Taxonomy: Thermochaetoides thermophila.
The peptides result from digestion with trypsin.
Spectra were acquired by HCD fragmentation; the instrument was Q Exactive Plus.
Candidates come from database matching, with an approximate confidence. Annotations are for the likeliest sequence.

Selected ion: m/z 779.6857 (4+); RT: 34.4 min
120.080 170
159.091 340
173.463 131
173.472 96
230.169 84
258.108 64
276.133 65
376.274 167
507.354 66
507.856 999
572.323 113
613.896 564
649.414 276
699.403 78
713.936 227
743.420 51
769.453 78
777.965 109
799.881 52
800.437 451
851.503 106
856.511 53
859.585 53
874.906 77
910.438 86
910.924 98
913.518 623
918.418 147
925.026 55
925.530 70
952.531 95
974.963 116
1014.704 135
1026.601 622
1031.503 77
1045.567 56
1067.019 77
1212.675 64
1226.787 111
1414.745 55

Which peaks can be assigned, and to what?
376.27 -> y1; 1014.70 -> y5; 507.86 -> y5^2; 1226.79 -> y7; 613.90 -> y7^2; 649.41 -> y8^2; 713.94 -> y9^2; 777.97 -> y10^2; 851.50 -> y11^2; 952.53 -> y13^2; 1045.57 -> y14^2; 572.32 -> b3; 800.44 -> b5; 913.52 -> b6; 1026.60 -> b7; 1212.68 -> b8; 1414.75 -> b10; 769.45 -> y10-NH3^2; 258.11 -> internal QE; 276.13 -> internal FQ; 120.08 -> imm(F); 159.09 -> imm(W); 230.17 -> tag ion

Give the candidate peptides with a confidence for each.
(+229.16)-LNDIDLIWSDFQEAPDPALK(+229.16)K(+229.16)
Estimated confidence: 0.99

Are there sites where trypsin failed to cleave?
1; cleavage was missed after K20.

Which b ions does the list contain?
b3, b5, b6, b7, b8 and b10.

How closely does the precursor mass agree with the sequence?
Compared with the calculated m/z (779.6875), the error amounts to -2.3 ppm.